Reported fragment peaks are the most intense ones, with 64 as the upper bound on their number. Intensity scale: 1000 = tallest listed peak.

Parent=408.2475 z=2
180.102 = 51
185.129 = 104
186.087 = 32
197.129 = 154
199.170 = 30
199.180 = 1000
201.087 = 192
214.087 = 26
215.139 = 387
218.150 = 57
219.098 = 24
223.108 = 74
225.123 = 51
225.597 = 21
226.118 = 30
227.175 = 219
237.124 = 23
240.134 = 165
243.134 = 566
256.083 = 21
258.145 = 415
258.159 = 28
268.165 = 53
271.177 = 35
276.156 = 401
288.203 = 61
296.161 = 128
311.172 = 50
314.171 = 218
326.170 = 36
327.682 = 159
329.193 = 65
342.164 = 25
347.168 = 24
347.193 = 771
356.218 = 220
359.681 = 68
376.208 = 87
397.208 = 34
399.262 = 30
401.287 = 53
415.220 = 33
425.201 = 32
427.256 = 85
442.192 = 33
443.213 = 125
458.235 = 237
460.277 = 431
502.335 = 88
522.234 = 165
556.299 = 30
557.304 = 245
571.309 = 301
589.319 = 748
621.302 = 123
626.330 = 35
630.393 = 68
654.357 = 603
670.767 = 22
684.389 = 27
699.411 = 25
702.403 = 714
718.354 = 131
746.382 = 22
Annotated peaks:
- y2, 276.156
- y3, 347.193
- y4, 460.277
- y5, 589.319
- y6, 702.403
- b2, 227.175
- b3, 356.218
- y2-H2O, 258.145
- y5-H2O, 571.309
- y6-H2O, 684.389
- a2, 199.180
- IA internal, 185.129
- AE internal, 201.087
- LE-CO internal, 215.139
- LE-H2O internal, 225.123
- LE internal, 243.134
- EIA-H2O internal, 296.161
- EIA internal, 314.171
- LEIA internal, 427.256
- EIAE internal, 443.213
Peptide matches:
1. ILEIAEK (confidence 0.50)
2. LLEIAEK (confidence 0.50)
Observed mass: 814.480 Da

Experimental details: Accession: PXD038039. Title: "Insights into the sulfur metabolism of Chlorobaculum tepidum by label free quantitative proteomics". This sample is of Chlorobaculum tepidum TLS origin. Conditions of this sample: material: whole cell lysate; time: 40 hours post incubation. Digestion enzyme: trypsin. The fragmentation method was HCD.